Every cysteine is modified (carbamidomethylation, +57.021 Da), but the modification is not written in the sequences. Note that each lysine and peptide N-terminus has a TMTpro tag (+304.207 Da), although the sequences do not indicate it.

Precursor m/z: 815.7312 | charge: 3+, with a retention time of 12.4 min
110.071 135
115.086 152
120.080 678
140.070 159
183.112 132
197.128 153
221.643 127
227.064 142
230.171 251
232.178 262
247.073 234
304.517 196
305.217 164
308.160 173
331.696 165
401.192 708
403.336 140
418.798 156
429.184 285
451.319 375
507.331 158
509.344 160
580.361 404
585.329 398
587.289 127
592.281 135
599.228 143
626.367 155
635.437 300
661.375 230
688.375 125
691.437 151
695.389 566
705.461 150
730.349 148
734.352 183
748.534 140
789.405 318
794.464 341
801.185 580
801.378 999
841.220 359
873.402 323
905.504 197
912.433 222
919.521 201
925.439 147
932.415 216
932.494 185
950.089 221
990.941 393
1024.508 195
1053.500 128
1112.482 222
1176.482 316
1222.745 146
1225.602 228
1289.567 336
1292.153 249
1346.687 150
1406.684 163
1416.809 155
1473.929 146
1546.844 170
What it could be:
1. YM[+15.9949]ADMDELFSQVDEK | high
Modified residues: oxidation on M2 | Elemental formula: C94[13C]14H167N19[15N]4O36S2 | Calculated mass: 2444.1737 Da | Precursor error: -0.8 ppm | Share of listed intensity explained: 28% | Bonds covered: 8 of 14 | Observed mass: 2444.172 Da | Residues whose order the peaks leave open: Y1-D4, D6-E7, F9-Q11
Marked peaks: 801.378 is b4 | 120.080 is immonium F | 695.389 is y3 | 580.361 is y2 | 451.319 is y1 | 794.464 is y4 | 1289.567 is b8 | 1176.482 is b7 | 1112.482 is b7-64 | 932.415 is b5

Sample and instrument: In terms of species, the sample is from Homo sapiens. enzyme=trypsin. Instrument = Orbitrap Astral; fragmentation = HCD.